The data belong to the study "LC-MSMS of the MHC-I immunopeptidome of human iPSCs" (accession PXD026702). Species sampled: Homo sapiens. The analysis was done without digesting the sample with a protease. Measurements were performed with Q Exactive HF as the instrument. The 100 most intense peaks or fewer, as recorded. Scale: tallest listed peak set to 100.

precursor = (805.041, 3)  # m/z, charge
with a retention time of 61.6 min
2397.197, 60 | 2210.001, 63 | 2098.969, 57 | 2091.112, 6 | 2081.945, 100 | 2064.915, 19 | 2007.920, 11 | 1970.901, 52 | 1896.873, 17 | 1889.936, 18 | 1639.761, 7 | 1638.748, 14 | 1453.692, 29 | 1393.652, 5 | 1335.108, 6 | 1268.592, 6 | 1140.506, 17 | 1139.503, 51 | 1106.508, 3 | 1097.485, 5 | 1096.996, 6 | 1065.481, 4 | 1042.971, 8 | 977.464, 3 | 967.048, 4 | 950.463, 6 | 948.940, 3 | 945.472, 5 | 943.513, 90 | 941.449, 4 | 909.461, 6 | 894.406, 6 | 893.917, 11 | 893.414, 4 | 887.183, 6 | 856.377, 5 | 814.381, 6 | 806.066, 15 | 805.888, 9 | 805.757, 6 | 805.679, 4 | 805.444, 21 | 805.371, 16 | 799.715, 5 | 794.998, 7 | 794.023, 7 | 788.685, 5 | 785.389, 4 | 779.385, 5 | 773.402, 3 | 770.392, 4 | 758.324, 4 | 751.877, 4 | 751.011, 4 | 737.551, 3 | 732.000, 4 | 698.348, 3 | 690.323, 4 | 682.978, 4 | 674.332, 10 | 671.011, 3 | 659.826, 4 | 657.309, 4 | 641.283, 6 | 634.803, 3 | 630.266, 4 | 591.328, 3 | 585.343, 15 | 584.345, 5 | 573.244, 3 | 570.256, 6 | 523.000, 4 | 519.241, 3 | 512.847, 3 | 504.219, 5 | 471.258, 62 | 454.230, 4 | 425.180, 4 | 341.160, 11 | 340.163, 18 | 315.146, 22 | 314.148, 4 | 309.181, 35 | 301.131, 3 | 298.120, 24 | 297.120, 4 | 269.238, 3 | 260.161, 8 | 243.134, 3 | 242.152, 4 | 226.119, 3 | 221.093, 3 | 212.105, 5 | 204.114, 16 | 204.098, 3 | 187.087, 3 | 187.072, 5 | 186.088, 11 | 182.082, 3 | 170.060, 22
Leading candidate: WQQGQFWGQKPWSQHYHQG
Confidence: 0.99
Mods: none; Share of listed intensity explained: 42%; Bond coverage: 10 of 18; Protein: Heterogeneous nuclear ribonucleoprotein U (HNRNPU, Q00839); Position in protein: 805-823; Species: Homo sapiens; Precursor neutral mass: 2412.101 Da; Stretches of unproven order: W1-Q2, G4-Q5, W7-K10, P11-W12, S13-Q14, Q18-G19
Fragment matches:
y2-H2O+	186.088
y2-NH3+	187.072
y2+	204.098
b2-NH3+	298.120
internal-HY	301.131
internal-QQG	314.148
b2+	315.146
y3+	341.160
y4+	504.219
y9++	570.256
y5+	641.283
b6-NH3+	758.324
b12++	779.385
b13-NH3++	814.381
y7+	856.377
y14++	893.414
y15-NH3++	948.940
y16-NH3++	977.464
b17-NH3++	1096.996
y9+	1139.503
y9+ 13C	1140.506
y13+	1638.748
y13+ 13C	1639.761
y15-NH3+	1896.873
y16+	1970.901
y17-NH3+	2081.945
y17+	2098.969
b17+	2210.001